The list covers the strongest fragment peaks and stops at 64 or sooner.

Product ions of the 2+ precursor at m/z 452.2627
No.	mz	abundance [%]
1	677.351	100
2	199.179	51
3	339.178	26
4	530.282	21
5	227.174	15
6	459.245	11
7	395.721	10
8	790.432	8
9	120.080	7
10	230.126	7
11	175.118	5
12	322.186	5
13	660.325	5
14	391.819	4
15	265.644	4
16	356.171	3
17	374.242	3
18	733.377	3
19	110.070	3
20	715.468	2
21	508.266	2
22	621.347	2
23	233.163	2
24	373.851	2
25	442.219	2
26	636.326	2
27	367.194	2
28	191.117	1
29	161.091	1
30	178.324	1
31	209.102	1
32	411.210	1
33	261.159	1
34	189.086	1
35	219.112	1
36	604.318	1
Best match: LIFAHFR
Estimated confidence: firm
PTMs: none | Theoretical neutral mass: 902.5127 Da | Matched intensity: 90% | Cleavages seen: 6 of 6 | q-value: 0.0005
Peak assignments:
m/z 175.118: y1
m/z 322.186: y2
m/z 459.245: y3
m/z 530.282: y4
m/z 265.644: y4 2+
m/z 677.351: y5
m/z 339.178: y5 2+
m/z 790.432: y6
m/z 395.721: y6 2+
m/z 227.174: b2
m/z 374.242: b3
m/z 442.219: y3-NH3
m/z 660.325: y5-NH3
m/z 199.179: a2
m/z 191.117: int(FA-CO)
m/z 209.102: int(AH)
m/z 219.112: int(FA)
m/z 233.163: int(IF-CO)
m/z 261.159: int(IF)
m/z 356.171: int(FAH)
m/z 110.070: Imm-H
m/z 120.080: Imm-F

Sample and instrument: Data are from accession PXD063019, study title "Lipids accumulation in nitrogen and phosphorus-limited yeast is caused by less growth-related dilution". The study's record names Yarrowia lipolytica and Rhodotorula toruloides. Sample details: strain: IFO0880; material: cells; method: label-free data-dependent acquisition, Orbitrap Fusion Lumos. The digestion used trypsin. Fragmented by HCD.